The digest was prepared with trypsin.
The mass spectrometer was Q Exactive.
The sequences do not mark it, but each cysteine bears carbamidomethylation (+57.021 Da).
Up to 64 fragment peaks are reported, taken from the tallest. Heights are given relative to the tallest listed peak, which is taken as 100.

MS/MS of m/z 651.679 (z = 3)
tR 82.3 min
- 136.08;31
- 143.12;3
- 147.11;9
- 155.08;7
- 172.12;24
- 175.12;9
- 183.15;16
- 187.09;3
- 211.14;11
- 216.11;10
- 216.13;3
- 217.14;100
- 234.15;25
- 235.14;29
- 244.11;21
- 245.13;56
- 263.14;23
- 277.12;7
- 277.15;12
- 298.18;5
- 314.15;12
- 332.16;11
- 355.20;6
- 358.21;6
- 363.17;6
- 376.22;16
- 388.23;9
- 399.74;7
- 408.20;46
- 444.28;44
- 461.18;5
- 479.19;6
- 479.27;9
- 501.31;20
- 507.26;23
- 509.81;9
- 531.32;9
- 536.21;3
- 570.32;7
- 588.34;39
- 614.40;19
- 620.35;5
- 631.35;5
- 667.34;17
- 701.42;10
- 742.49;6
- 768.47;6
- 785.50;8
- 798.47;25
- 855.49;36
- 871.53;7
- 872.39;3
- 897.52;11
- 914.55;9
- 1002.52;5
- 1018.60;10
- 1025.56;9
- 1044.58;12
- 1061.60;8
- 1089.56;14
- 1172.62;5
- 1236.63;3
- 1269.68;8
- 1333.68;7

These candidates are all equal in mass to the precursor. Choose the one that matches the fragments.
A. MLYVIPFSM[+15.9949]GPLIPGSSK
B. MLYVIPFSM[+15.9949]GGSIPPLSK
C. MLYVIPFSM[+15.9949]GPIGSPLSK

C (MLYVIPFSM[+15.9949]GPIGSPLSK). How many b and y ions does each candidate match? 16 for A, 15 for B and 18 for C.

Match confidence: very strong, 99%
Matched peaks: 147.11 (y1), 234.15 (y2), 444.28 (y4), 531.32 (y5), 588.34 (y6), 701.42 (y7), 798.47 (y8), 399.74 (y8^2), 855.49 (y9), 1002.52 (y10), 1089.56 (y11), 1236.63 (y12), 1333.68 (y13), 667.34 (y13^2), 245.13 (b2), 408.20 (b3), 507.26 (b4), 620.35 (b5), 216.13 (y2-H2O), 570.32 (y6-H2O), 1025.56 (y11-CH4SO), 1172.62 (y12-CH4SO), 1269.68 (y13-CH4SO), 217.14 (a2), 479.27 (a4), 155.08 (internal GP), 183.15 (internal IP-CO), 211.14 (internal IP), 235.14 (internal YV-CO), 263.14 (internal YV), 277.15 (internal LY), 298.18 (internal SPL), 314.15 (internal PFS-H2O), 332.16 (internal PFS), 355.20 (internal PIGS), 358.21 (internal IPF), 376.22 (internal LYV), 536.21 (internal PFSM[+15.9949]G), 136.08 (imm. Y)